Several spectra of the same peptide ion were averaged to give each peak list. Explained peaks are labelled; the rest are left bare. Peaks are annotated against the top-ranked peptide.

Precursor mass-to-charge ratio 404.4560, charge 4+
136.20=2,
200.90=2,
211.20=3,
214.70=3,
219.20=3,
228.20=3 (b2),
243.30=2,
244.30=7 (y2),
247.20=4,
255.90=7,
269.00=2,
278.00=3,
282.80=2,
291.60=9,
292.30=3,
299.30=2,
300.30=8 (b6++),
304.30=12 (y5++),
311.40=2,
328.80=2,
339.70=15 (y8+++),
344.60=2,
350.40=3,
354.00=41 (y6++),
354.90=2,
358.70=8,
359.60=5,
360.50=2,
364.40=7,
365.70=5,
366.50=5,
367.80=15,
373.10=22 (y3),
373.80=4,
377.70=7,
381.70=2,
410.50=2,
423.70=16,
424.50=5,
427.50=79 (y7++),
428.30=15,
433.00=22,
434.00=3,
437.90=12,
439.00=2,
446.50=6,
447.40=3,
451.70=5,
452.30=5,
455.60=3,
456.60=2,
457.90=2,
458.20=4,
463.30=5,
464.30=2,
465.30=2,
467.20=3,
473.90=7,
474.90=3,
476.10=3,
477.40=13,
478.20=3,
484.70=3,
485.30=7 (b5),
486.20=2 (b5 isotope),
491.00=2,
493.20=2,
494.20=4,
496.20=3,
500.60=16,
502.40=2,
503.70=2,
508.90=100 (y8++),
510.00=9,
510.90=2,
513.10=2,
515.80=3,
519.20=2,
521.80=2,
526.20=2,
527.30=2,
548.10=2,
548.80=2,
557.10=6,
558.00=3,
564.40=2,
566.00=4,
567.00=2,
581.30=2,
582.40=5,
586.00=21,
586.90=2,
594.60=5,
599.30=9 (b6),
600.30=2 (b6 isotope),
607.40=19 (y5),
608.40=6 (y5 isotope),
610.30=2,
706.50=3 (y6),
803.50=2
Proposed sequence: ARAEGNYFVPHEPK
P(correct): 99%
Molecular formula: C73H107N21O21
Share of listed intensity explained: 47%

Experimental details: The biological material was derived from Schizosaccharomyces pombe. For these spectra the fragmentation method was CID. Fragment tolerance: 0.5 m/z.